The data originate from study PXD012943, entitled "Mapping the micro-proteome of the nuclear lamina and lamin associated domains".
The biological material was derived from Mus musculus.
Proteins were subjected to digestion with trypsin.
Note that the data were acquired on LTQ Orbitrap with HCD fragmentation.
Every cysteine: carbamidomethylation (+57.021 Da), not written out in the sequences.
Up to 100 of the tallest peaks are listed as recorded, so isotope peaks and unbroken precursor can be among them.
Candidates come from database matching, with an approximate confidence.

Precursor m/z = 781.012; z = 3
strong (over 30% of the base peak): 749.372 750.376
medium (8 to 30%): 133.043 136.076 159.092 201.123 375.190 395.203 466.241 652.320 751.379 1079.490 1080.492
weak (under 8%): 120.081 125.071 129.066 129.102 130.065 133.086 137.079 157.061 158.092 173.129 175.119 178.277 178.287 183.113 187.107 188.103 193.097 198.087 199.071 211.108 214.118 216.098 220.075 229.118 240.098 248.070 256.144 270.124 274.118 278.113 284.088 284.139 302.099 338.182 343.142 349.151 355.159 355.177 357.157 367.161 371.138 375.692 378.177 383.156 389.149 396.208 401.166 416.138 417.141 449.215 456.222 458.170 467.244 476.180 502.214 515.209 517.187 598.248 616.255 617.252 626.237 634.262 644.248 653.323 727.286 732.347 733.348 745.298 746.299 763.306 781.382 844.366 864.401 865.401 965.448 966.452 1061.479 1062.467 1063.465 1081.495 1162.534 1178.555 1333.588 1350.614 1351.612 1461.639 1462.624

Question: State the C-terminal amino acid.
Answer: R, that is, arginine.

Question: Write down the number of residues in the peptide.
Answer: Its length is 20 residues.

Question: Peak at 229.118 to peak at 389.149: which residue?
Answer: A difference of 160.031 is observed; it matches cysteine (C) with carbamidomethylation, residue mass 160.031.

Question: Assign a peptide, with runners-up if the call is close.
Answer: EVCSWTVEGDVNTDPWAGYR
P(correct): 0.99

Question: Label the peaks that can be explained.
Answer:
- 129.066: int(AG)
- 133.043: Imm-C(cam)
- 136.076: Imm-Y
- 137.079: Imm-Y 13C
- 158.092: y1-NH3
- 159.092: Imm-W
- 175.119: y1
- 188.103: int(NT-CO)
- 198.087: int(NT-H2O)
- 201.123: a2
- 211.108: b2-H2O
- 214.118: int(VN)
- 216.098: int(NT)
- 220.075: int(CS-CO)
- 229.118: b2
- 248.070: int(CS)
- 256.144: int(PW-CO)
- 274.118: int(SW)
- 284.088: int(EGD-H2O)
- 284.139: int(PW)
- 302.099: int(EGD)
- 338.182: y2
- 355.177: int(PWA)
- 371.138: b3-H2O
- 375.190: y6 2+
- 375.692: y6 2+ 13C
- 378.177: y3-NH3
- 389.149: b3
- 395.203: y3
- 396.208: y3 13C
- 401.166: int(VEGD)
- 449.215: y4-NH3
- 458.170: b4-H2O
- 466.241: y4
- 467.244: y4 13C
- 476.180: b4
- 644.248: b5-H2O
- 652.320: y5
- 653.323: y5 13C
- 732.347: y6-NH3
- 733.348: y6-NH3 13C
- 745.298: b6-H2O
- 746.299: b6-H2O 13C
- 749.372: y6
- 750.376: y6 13C
- 751.379: y6 13C2
- 763.306: b6
- 844.366: b7-H2O
- 864.401: y7
- 865.401: y7 13C
- 965.448: y8
- 966.452: y8 13C
- 1061.479: y9-H2O
- 1062.467: y9-NH3
- 1063.465: y9-NH3 13C
- 1079.490: y9
- 1080.492: y9 13C
- 1081.495: y9 13C2
- 1178.555: y10
- 1333.588: y12-NH3
- 1350.614: y12
- 1351.612: y12 13C
- 1461.639: y13-H2O
- 1462.624: y13-NH3

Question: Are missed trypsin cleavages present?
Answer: There are none.

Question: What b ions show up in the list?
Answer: b2, b3, b4 and b6.

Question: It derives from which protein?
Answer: Methionine aminopeptidase 1 (Metap1, Q8BP48), residues 63 to 82.

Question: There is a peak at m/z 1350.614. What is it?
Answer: The ion at m/z 1350.614 is y12, corresponding to the last 12 residues (GDVNTDPWAGYR), charge 1+.